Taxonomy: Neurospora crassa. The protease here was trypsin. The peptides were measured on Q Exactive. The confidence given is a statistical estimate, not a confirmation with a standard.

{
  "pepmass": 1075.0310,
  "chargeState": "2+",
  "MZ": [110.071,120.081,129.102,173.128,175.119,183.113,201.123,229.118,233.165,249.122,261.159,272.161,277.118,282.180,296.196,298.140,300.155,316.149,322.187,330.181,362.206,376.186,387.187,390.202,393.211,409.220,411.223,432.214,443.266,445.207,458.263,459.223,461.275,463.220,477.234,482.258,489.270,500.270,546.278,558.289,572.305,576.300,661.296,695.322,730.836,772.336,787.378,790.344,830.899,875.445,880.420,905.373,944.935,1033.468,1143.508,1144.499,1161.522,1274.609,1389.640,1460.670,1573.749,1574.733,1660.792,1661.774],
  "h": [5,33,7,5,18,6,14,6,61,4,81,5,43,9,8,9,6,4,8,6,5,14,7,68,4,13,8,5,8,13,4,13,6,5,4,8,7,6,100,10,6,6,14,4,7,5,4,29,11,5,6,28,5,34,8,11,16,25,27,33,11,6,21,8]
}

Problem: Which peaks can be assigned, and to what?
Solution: y1 = 175.119, y2 = 322.187, y3 = 409.220, y4 = 546.278, y5 = 661.296, y6 = 790.344, y7 = 905.373, y8 = 1033.468, y9 = 1161.522, y10 = 1274.609, y11 = 1389.640, y11 2+ = 695.322, y12 = 1460.670, y12 2+ = 730.836, y13 = 1573.749, y13 2+ = 787.378, y14 = 1660.792, y14 2+ = 830.899, y15 2+ = 880.420, b2 = 261.159, b3 = 390.202, b4 = 489.270, b5 = 576.300, b8 = 875.445, y6-H2O = 772.336, y9-H2O = 1143.508, y9-NH3 = 1144.499, b5-H2O = 558.289, a2 = 233.165, a3 = 362.206, a4 = 461.275, int SL-CO = 173.128, int SL-H2O = 183.113, int SL = 201.123, int EV = 229.118, int FE-CO = 249.122, int SLA = 272.161, int FE = 277.118, int EVS-H2O = 298.140, int LAD = 300.155, int EVS = 316.149, int FEV = 376.186, int SLAD = 387.187, int FEVS = 463.220, imm H = 110.071, imm F = 120.081

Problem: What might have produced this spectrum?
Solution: IFEVSLADLQKDEDHSFR
Probability correct: 99%

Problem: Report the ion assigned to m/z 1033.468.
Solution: m/z 1033.468 corresponds to y8, i.e. the last 8 residues (KDEDHSFR), charge 1+.

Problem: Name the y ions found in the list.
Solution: y1, y2, y3, y4, y5, y6, y7, y8, y9, y10, y11, y12, y13, y14 and y15.

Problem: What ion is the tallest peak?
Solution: Identity of m/z 546.278: y4 - the last 4 residues (HSFR), charge 1+.

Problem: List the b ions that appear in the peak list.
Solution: b2, b3, b4, b5 and b8.